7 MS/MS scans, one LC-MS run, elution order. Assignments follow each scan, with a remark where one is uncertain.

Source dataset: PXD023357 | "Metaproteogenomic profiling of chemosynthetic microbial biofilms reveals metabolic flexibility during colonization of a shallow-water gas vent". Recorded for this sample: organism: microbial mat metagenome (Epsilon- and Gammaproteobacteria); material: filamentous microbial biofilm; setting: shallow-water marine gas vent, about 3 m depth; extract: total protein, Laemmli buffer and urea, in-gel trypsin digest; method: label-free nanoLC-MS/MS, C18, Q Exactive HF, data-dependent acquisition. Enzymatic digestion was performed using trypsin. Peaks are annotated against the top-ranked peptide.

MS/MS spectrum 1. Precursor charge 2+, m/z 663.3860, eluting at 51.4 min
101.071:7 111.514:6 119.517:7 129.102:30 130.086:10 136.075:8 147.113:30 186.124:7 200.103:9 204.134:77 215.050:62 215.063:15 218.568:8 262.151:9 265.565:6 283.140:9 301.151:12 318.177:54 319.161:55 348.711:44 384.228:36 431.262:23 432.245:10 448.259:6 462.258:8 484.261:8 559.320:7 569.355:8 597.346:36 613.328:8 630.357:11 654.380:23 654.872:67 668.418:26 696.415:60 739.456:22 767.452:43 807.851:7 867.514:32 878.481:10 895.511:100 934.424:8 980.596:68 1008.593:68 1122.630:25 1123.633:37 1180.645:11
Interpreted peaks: 101.07 = immonium Q | 129.10 = y1-18 | 130.09 = y1-17 | 147.11 = y1 | 186.12 = y2-18 | 200.10 = int AQ | 204.13 = y2 | 301.15 = y3-17 | 318.18 = y3 | 348.71 = b7^2 | 384.23 = b8^2 | 431.26 = y4 | 448.26 = b9^2 | 559.32 = y5 | 569.36 = a6 | 597.35 = b6 | 613.33 = y6-17 | 630.36 = y6 | 654.38 = parent-18^2 | 654.87 = parent-17^2 | 668.42 = a7 | 696.42 = b7 | 739.46 = a8 | 767.45 = b8 | 867.51 = a9 | 878.48 = b9-17 | 895.51 = b9 | 980.60 = a10 | 1008.59 = b10 | 1122.63 = b11
Best match: R(me)AAGQVVAQLNGK, 40%; alternatively R(me)AAGQVVAQINGK, 40%
I/L variants: identical fragment masses.
Measured neutral mass: 1324.757 Da

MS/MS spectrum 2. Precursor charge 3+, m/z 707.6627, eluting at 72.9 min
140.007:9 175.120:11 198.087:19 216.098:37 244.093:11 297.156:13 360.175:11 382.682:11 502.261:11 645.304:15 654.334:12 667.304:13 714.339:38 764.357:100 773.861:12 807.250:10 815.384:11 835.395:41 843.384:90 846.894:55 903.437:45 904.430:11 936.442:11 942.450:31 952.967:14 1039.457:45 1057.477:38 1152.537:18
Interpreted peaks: 216.10 = int DQ-28 | 244.09 = int DQ | 382.68 = y7^2 | 667.30 = y6 | 714.34 = b6 | 764.36 = y7 | 815.38 = a7 | 835.40 = y8 | 843.38 = b7 | 936.44 = y9 | 942.45 = b8 | 1057.48 = b9
Best match: AREELDEVDQTAPNFN(deam)GSK, 65%; alternatively AREELDEVDQTAPN(deam)FNGSK, 20%
The doubt is over which residue is modified.
Measured neutral mass: 2119.966 Da

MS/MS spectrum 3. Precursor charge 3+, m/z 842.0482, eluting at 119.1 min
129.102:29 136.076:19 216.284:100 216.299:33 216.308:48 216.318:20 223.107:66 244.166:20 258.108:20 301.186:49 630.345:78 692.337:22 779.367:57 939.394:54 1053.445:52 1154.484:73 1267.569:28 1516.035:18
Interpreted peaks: 129.10 = y1-18 | 136.08 = immonium Y | 223.11 = a2 | 244.17 = y2 | 258.11 = int QE | 301.19 = y3 | 692.34 = y6 | 779.37 = y7 | 939.39 = y8 | 1053.45 = y9 | 1154.48 = y10 | 1267.57 = y11
Best match: SYQETYGLN(deam)TVITNC(cam)SNNYGPK, 75%; alternatively SYQ(deam)ETYGLNTVITNC(cam)SNNYGPK, 15%
Measured neutral mass: 2523.123 Da

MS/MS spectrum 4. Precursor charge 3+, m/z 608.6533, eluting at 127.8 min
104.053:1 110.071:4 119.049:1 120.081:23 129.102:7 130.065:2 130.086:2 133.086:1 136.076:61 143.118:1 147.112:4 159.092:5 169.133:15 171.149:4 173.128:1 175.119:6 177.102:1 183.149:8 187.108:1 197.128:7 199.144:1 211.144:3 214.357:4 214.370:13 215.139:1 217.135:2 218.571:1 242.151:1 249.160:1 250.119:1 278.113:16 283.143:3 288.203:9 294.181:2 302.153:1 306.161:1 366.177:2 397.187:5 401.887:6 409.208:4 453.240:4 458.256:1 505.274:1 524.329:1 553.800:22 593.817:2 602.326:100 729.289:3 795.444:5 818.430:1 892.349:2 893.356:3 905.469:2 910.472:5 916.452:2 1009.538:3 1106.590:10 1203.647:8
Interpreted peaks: 110.07 = immonium H | 120.08 = immonium F | 136.08 = immonium Y | 169.13 = int PV-28 | 175.12 = y1 | 197.13 = int PV | 242.15 = int QL | 250.12 = a3 | 278.11 = b3 | 294.18 = int PVP | 409.21 = int PPVD | 505.27 = y8^2 | 553.80 = y9^2 | 593.82 = y10-17^2 | 602.33 = y10^2 | 795.44 = y6 | 910.47 = y7 | 1009.54 = y8 | 1106.59 = y9 | 1203.65 = y10
Best match: GGYFPVPPVDQLHE(me)VR, 35%
Measured neutral mass: 1822.938 Da

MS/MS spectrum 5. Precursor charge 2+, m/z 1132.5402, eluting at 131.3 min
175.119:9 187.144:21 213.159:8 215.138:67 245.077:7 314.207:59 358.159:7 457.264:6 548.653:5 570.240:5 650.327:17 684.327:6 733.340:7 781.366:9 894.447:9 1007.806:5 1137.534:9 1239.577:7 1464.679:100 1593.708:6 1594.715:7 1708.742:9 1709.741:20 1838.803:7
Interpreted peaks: 187.14 = a2 | 213.16 = int LV | 215.14 = b2 | 245.08 = int ED | 314.21 = b3 | 650.33 = y5 | 684.33 = y11^2 | 781.37 = y6 | 894.45 = y7 | 1137.53 = y9 | 1464.68 = y12 | 1593.71 = y13 | 1594.72 = y13 13C | 1708.74 = y14
Best match: TLVLEDEPETNELMC(cam)T(fo)TLK, 45%; alternatively TLVLEDEPETNELMC(cam)TT(fo)LK, 45%
The doubt is over which residue is modified.
Measured neutral mass: 2263.066 Da

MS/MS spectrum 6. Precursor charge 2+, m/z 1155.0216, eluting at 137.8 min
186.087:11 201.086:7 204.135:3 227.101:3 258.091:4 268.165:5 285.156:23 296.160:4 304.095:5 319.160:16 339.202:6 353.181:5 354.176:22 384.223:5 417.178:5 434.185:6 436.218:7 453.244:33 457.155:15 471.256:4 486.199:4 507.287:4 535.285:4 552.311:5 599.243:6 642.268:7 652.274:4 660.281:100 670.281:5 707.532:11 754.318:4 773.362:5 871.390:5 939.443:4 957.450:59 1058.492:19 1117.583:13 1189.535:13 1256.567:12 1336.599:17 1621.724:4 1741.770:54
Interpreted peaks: 201.09 = b2 | 204.14 = y2 | 227.10 = int PE | 296.16 = b3-18 | 304.10 = int GMD | 319.16 = y3 | 353.18 = b4-18 | 417.18 = int LGMD | 434.19 = y4 | 457.16 = int PEDN(deam) | 599.24 = b6-18 | 642.27 = y6-18 | 660.28 = y6 | 670.28 = b7-18 | 773.36 = y7 | 939.44 = y9-18 | 957.45 = y9 | 1058.49 = y10 | 1189.54 = y11 | 1336.60 = y12 | 1621.72 = y15
Best match: EALGMDAGDIFMTP(ox)ALPEDN(deam)GK, 99%
Mods: oxidation on P14 and deamidation on N20
Formula: C98H153N23O37S2
Precursor error: +2.0 ppm
Measured neutral mass: 2308.029 Da
Order not shown by the fragments: E1-A2, L3-A7, G8-I10, P14-A15, P17-E18, G21-K22

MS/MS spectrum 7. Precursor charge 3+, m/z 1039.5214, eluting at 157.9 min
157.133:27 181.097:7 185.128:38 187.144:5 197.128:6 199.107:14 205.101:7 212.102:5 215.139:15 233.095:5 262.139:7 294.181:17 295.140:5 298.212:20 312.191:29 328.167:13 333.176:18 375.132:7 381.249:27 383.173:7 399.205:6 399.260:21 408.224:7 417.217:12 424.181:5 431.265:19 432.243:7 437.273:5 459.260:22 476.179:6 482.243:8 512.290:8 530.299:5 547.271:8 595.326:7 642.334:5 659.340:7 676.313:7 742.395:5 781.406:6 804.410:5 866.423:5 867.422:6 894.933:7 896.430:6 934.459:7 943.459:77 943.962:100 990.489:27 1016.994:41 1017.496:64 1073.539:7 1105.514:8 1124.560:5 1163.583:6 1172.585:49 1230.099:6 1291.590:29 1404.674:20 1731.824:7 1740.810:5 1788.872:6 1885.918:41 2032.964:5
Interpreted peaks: nothing assigned
Best match: unassigned
Measured neutral mass: 3115.542 Da